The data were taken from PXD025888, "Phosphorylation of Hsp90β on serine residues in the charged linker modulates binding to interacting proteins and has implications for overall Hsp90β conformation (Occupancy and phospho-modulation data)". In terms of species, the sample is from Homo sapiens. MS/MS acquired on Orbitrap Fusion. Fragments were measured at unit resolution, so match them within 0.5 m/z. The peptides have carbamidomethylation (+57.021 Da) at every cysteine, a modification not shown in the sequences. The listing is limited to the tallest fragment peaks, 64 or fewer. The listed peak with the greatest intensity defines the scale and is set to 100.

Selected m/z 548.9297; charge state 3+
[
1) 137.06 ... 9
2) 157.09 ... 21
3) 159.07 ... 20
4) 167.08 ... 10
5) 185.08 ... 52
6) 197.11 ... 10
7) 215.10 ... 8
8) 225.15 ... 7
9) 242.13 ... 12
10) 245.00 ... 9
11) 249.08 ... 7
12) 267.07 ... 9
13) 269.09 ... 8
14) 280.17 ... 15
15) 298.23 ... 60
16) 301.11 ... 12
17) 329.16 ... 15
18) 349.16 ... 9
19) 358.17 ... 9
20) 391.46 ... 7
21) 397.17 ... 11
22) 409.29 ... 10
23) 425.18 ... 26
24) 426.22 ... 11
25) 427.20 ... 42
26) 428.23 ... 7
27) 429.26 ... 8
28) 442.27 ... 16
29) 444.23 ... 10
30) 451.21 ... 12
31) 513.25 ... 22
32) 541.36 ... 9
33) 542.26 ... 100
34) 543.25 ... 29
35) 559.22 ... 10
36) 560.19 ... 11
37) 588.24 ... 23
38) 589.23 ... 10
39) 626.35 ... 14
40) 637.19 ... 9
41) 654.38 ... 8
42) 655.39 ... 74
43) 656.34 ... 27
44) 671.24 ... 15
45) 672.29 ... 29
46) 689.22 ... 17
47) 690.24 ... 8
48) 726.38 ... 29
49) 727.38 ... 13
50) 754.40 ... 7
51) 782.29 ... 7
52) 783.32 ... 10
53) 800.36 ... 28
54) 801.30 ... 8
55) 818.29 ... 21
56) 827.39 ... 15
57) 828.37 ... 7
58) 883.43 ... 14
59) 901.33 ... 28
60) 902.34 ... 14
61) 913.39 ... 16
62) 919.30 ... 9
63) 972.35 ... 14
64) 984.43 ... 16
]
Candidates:
1. SAEHYTETALDEIR[+10.0083] - confident, 99%
Modifications: a heavy SILAC label on R14 | Molecular formula: C63[13C]6H107N15[15N]4O27 | Theoretical neutral mass: 1643.7666 Da | Intensity explained: 63% | Bonds covered: 11 of 13 | From protein: SRSF protein kinase 1 (SRPK1, Q96SB4) | Protein positions: 113-126 | Taxon: Homo sapiens
Fragment annotation: b2 159.07; y1-H2O 167.08; y1 185.08; y2-H2O 280.17; y2 298.23; a4 397.17; b4 425.18; y3 427.20; y3+i 428.23; b8-H2O²⁺ 451.21; y4 542.26; y4+i 543.25; a5 560.19; b5 588.24; b5+i 589.23; y5 655.39; y5+i 656.34; b6-H2O 671.24; b6 689.22; b6+i 690.24; y6 726.38; y6+i 727.38; b7 818.29; y7 827.39; y7+i 828.37; b8-H2O 901.33; b8-H2O+i 902.34; b8 919.30; b9-H2O 972.35